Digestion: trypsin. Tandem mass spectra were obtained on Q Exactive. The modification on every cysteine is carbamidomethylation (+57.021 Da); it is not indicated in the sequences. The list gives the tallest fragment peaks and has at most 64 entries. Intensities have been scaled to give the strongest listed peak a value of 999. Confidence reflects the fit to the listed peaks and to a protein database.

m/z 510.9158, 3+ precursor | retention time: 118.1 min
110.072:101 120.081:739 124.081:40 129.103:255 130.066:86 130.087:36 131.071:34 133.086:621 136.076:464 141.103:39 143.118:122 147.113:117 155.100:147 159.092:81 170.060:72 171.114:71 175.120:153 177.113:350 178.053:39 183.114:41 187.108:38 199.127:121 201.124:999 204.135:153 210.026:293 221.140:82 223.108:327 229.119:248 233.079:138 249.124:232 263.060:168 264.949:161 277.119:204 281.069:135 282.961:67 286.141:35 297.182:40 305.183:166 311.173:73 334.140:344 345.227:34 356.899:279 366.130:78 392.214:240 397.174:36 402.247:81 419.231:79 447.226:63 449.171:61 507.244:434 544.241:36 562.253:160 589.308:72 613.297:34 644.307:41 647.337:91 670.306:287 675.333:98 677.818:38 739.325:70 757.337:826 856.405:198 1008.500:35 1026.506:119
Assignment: DIFEGLVSYDSTGK
Confidence: 99%
Elemental formula: C68H103N15O25; Mass error: +0.4 ppm; Backbone bonds with an ion: 11 of 13; Residues whose order the peaks leave open: D1-I2, F3-E4
Peak labels: [(120.081, "immonium F"), (129.103, "y1-18"), (130.087, "y1-17"), (136.076, "immonium Y"), (143.118, "int. GL-28"), (147.113, "y1"), (171.114, "int. GL"), (187.108, "y2-17"), (201.124, "a2"), (204.135, "y2"), (229.119, "b2"), (249.124, "int. FE-28"), (277.119, "int. FE"), (305.183, "y3"), (334.140, "int. FEG"), (366.130, "int. SYD"), (392.214, "y4"), (447.226, "int. IFEG"), (507.244, "y5"), (544.241, "b5-18"), (562.253, "b5"), (647.337, "a6"), (670.306, "y6"), (675.333, "b6"), (739.325, "y7-18"), (757.337, "y7"), (856.405, "y8"), (1008.500, "y10-18"), (1026.506, "y10")]